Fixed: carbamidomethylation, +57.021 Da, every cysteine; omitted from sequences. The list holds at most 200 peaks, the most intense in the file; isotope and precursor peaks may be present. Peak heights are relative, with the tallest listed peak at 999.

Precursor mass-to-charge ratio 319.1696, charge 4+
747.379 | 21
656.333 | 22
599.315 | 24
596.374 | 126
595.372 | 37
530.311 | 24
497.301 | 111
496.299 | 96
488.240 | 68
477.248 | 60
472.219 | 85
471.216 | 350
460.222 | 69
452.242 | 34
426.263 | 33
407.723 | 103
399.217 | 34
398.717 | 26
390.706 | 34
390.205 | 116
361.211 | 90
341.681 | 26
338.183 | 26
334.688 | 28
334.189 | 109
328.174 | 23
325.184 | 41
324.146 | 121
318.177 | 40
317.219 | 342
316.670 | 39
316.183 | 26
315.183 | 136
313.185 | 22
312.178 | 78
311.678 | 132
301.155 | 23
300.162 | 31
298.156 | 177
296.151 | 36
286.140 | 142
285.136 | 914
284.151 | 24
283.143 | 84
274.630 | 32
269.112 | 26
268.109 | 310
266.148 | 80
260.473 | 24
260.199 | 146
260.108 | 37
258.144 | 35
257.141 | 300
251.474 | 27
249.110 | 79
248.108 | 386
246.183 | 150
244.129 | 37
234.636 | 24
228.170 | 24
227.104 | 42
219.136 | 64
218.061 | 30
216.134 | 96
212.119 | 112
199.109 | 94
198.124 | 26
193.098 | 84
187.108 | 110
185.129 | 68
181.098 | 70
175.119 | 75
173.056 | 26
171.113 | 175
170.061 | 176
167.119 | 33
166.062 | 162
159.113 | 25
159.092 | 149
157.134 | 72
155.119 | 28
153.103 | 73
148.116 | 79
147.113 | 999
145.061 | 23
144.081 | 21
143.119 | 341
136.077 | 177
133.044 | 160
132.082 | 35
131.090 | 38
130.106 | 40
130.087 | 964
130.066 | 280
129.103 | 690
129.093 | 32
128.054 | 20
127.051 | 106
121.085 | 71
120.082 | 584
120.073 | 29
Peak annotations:
120.082 F immonium
121.085 F immonium 13C
129.103 y1-H2O
130.087 y1-NH3
130.106 y1-H2O 13C
131.090 y1-NH3 13C
133.044 C(cam) immonium
143.119 internal GI-CO
147.113 y1
148.116 y1 13C
159.092 W immonium
159.113 y3 2+
171.113 internal GI
181.098 internal PT-H2O
199.109 internal PT
218.061 internal CG
227.104 b3-H2O 2+
257.141 a2
258.144 a2 13C
260.199 y2
285.136 b2
286.140 b2 13C
296.151 internal HW-CO
300.162 b4 2+
315.183 internal WK
316.183 internal WK 13C
317.219 y3
324.146 internal HW
338.183 y6 2+
390.205 b6-H2O 2+
390.706 b6-H2O 2+ 13C
399.217 b6 2+
452.242 internal HWK
460.222 y4-NH3
471.216 b3
472.219 b3 13C
477.248 y4
599.315 b4
Peptide: FHWKPTCGIK
Est. probability: 99%
Other candidates: none in contention
Molecular formula: C60H88N16O13S | Monoisotopic mass: 1272.6437 Da | Error: +4.3 ppm | Share of listed intensity explained: 61% | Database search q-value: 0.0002 | Order not fixed by the main ion series: F1-H2, P5-T6

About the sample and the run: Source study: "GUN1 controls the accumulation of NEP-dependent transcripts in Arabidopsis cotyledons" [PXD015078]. organism=Arabidopsis thaliana. Recorded for this sample: strain: Col-0; genotype: wild type; material: seedlings (cotyledons); treatment: none (no lincomycin); time: 6 days after sowing; extract: soluble protein fraction. Digest: trypsin. Instrument of acquisition: Q Exactive.